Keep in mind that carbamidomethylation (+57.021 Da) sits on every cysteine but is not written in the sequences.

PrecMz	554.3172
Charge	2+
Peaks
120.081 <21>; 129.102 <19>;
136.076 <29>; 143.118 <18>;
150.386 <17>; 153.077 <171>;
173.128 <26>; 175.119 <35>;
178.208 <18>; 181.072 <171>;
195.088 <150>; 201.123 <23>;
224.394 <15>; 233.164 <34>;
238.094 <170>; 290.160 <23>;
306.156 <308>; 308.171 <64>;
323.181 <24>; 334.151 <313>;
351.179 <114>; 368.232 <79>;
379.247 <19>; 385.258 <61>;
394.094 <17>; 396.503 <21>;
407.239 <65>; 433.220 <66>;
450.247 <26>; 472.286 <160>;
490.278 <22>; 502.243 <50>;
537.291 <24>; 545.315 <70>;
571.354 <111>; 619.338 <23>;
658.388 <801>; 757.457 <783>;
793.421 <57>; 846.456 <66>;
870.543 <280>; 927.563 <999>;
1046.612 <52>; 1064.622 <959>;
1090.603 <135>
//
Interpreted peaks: 175.12 is y1; 385.26 is y3; 472.29 is y4; 571.35 is y5; 658.39 is y6; 757.46 is y7; 870.54 is y8; 927.56 is y9; 181.07 is b1; 238.09 is b2; 351.18 is b3; 450.25 is b4; 368.23 is y3-NH3; 153.08 is a1; 323.18 is a3; 545.32 is p-H2O++
Ranking:
  (carb)-HGLVSVSPLR - probable, 90%
Modifications: carbamylation on the N-terminus
Intensity explained: 60%
Bond coverage: 8 of 9
Observed mass: 1106.620 Da

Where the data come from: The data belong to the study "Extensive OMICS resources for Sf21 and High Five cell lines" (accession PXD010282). The study covers Spodoptera frugiperda and Trichoplusia ni. Conditions of this sample: strain: High Five; material: cells; extract: tryptic peptides, high pH reversed-phase prefractionated; method: MaxQuant Andromeda peak list, HCD FTMS. Protein cleavage by trypsin. Fragment peaks have been charge-reduced to 1+ wherever their charge could be determined.